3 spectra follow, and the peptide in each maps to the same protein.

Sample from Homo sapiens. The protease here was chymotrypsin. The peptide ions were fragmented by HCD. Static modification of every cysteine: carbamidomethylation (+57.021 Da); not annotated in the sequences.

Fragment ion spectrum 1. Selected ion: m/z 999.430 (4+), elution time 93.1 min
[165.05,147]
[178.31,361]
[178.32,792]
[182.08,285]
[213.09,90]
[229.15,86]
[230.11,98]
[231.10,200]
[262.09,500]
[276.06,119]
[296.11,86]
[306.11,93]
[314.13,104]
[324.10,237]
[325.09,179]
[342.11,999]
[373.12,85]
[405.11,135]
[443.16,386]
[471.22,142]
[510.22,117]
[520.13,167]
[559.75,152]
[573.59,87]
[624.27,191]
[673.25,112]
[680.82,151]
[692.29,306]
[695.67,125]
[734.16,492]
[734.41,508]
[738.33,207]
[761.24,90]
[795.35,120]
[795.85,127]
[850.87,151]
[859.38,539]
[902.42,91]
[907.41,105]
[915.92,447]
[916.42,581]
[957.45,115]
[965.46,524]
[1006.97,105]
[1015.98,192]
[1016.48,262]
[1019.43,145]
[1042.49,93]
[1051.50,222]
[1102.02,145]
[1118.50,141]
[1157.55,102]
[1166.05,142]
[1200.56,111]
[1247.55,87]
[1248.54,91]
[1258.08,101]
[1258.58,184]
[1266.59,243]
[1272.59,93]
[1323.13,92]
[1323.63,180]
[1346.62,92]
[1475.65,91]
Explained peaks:
y1+: 182.08
y2+: 342.11
y3+: 443.16
y5+: 673.25
b5+: 692.29
b8+: 1019.43
b8++: 510.22
b9+: 1118.50
b9++: 559.75
b10+: 1247.55
b10++: 624.27
b11++: 680.82
b12+: 1475.65
b12++: 738.33
b13++: 795.35
b14++: 859.38
b15++: 915.92
b16++: 965.46
b17++: 1015.98
b18++: 1051.50
b19++: 1102.02
b20++: 1166.05
b22++: 1266.59
b23++: 1323.13
y2-H2O+: 324.10
b14-NH3++: 850.87
b15-NH3++: 907.41
b17-H2O++: 1006.97
b18-H2O++: 1042.49
b20-NH3++: 1157.55
b21-H2O++: 1200.56
b22-NH3++: 1258.08
int DP: 213.09
int TQ: 230.11
int TE: 231.10
int TC: 262.09
int CD: 276.06
int DPT: 314.13
int CDP: 373.12
int CDE: 405.11
int LDNQ: 471.22
int CDED: 520.13
b13++ isotope: 795.85
b15++ isotope: 916.42
b17++ isotope: 1016.48
b10+ isotope: 1248.54
b22-NH3++ isotope: 1258.58
b23++ isotope: 1323.63
Rank 1: CKKCDPTEVELDNQIVTATQSNICDEDSATETCY
Probability correct: 99%

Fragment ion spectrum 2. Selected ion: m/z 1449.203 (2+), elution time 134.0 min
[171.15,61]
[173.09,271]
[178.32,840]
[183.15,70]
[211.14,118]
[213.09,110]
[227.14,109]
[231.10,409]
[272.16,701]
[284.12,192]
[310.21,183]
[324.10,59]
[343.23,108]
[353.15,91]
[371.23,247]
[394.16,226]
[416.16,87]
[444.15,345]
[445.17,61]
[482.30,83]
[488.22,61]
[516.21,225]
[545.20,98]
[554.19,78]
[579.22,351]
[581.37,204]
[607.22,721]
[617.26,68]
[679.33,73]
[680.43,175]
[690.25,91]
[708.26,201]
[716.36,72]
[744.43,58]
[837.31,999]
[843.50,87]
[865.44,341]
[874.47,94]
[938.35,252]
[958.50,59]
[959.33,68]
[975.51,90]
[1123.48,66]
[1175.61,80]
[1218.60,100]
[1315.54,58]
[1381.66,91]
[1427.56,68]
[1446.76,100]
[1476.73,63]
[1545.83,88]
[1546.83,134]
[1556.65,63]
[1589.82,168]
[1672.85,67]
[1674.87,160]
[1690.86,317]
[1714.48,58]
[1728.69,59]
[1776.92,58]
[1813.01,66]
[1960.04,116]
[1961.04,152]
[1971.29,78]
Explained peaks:
y2+: 231.10
y3+: 394.16
y4+: 554.19
y7+: 837.31
y8+: 938.35
b2+: 173.09
b3+: 272.16
b4+: 371.23
b6+: 581.37
b7+: 680.43
b8+: 843.50
b14+: 1446.76
b15+: 1545.83
b16+: 1674.87
b19+: 1960.04
y2-H2O+: 213.09
y5-H2O+: 607.22
a4+: 343.23
int PL-CO: 183.15
int PL: 211.14
int PDA: 284.12
int VPL: 310.21
int CY: 324.10
int PDAC: 444.15
b15+ isotope: 1546.83
b19+ isotope: 1961.04
Rank 1: TAVVPLVYGGETKMVETALTPDACYPD
Probability correct: 99%

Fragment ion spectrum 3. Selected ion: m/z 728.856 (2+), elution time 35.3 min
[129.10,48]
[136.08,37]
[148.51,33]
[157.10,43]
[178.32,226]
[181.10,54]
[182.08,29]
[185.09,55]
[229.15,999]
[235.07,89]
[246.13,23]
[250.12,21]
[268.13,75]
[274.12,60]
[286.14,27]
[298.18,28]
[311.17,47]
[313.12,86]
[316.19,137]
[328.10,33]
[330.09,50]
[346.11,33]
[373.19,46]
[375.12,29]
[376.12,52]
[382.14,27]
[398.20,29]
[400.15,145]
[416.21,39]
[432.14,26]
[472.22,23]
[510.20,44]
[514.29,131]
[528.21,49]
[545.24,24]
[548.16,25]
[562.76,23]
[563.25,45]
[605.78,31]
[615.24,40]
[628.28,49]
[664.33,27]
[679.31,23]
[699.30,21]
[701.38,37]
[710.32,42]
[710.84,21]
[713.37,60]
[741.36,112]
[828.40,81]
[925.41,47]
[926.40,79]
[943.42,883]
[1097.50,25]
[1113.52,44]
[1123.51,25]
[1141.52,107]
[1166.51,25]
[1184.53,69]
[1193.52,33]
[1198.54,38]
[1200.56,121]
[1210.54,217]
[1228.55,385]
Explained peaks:
y2+: 229.15
y3+: 316.19
y5+: 514.29
b5+: 628.28
b6+: 741.36
b7+: 828.40
b8+: 943.42
b8++: 472.22
b10+: 1141.52
b11+: 1228.55
y3-H2O+: 298.18
b8-H2O+: 925.41
b8-NH3+: 926.40
b10-H2O+: 1123.51
b11-H2O+: 1210.54
b11-H2O++: 605.78
a6+: 713.37
a10+: 1113.52
a11+: 1200.56
int SP-CO: 157.10
int SP: 185.09
int PTS-H2O: 268.13
int PTS: 286.14
Rank 1: NNRENISDPTSPL
Probability correct: 99%

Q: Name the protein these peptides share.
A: Immunoglobulin J chain (JCHAIN, P01591).

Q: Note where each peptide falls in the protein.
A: NNRENISDPTSPL (67-79), CKKCDPTEVELDNQIVTATQSNICDEDSATETCY (91-124), TAVVPLVYGGETKMVETALTPDACYPD (133-159).

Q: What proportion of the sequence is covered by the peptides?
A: 74 of 159 residues covered (47%).